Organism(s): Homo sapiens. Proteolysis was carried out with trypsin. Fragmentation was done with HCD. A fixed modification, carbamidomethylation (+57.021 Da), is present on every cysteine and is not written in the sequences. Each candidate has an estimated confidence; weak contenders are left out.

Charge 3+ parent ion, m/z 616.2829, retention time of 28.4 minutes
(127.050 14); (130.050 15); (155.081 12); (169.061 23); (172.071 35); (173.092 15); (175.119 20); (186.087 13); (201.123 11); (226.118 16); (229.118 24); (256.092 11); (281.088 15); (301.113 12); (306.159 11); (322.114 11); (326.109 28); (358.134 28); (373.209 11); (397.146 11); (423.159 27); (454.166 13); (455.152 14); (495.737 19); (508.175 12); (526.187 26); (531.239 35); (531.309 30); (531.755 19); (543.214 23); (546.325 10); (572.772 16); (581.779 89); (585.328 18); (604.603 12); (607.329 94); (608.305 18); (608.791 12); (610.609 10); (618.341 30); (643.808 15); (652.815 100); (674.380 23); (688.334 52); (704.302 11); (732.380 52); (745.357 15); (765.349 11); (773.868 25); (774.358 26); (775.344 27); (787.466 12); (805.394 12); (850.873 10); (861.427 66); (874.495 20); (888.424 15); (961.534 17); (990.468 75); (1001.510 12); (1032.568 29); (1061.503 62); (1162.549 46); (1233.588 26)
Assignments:
ion	m/z
y1 +R	175.119
y2 +M	306.159
y4 +PK	531.309
y5 +S	618.341
y6 +N	732.380
y7 +E	861.427
y8 +E	990.468
y8^2	495.737
y9 +A	1061.503
y10 +T	1162.549
y10^2	581.779
y11 +A	1233.588
y12^2 +A	652.815
y13^2 +A	688.334
y14^2 +N	745.357
y15^2 +G	773.868
b1 +[+42.0106]-S	130.050
b3 +GN	301.113
b4 +G	358.134
b6 +NA	543.214
y10-H2O^2	572.772
y12-H2O^2	643.808
y15-NH3^2	765.349
b2-H2O	169.061
b5-H2O	454.166
b5-NH3	455.152
b6-NH3	526.187
prec-NH3^3	610.609
int. AT-H2O	155.081
int. GN	172.071
int. AT	173.092
int. NA	186.087
Match: [+42.0106]-SGNGNAAATAEENSPKMR
Est. probability: 0.99
Could also be: -
Mods: acetylation on the N-terminus; Formula: C72H119N25O30S; Theoretical neutral mass: 1845.8275 Da; Matched intensity: 62%; Bonds covered: 15 of 17; Source protein: Porphobilinogen deaminase (HMBS, P08397); Residues: 2-19; Taxon: Homo sapiens; Order taken from the database: G2-N3, P15-K16